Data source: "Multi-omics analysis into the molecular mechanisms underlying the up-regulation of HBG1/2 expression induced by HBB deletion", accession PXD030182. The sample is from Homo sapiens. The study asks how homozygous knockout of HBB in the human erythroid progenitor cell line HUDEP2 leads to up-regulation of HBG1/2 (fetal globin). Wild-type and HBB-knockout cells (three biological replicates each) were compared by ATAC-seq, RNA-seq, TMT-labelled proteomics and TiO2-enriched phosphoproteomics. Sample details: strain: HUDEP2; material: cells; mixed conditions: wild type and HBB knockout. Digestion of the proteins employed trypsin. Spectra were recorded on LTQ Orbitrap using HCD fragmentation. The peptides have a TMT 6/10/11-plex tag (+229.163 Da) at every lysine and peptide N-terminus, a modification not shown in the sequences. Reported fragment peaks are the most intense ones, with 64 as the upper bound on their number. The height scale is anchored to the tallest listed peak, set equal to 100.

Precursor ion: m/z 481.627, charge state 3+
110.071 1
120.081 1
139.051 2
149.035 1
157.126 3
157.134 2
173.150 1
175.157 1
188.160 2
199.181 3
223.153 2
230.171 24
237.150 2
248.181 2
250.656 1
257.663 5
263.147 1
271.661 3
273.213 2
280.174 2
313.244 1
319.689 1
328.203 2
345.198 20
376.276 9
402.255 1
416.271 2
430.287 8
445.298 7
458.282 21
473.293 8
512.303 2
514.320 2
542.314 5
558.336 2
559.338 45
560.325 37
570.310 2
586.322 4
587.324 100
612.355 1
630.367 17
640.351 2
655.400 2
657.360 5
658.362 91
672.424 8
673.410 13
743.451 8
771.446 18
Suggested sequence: DLEALLNS[Dehydrated]K
Estimated confidence: 90%
Modified residues: dehydration on S8 | Molecular formula: C59[13C]8H113N13[15N]2O19 | Calculated mass: 1441.8546 Da | Cleavages seen: 8 of 8 | Protein: Prelamin-A/C (LMNA, P02545) | Observed mass: 1441.859 Da | Order taken from the database: none
Fragment matches: y2++ 223.153, intact tag 230.171, y3-NH3++ 271.661, y3++ 280.174, y4-NH3++ 328.203, b1 345.198, y1 376.276, a2 430.287, y2 445.298, b2 458.282, y3-NH3 542.314, y3 559.338, b3 587.324, a4 630.367, b4-H2O 640.351, y4-NH3 655.400, b4 658.362, y4 672.424, a5 743.451, b5 771.446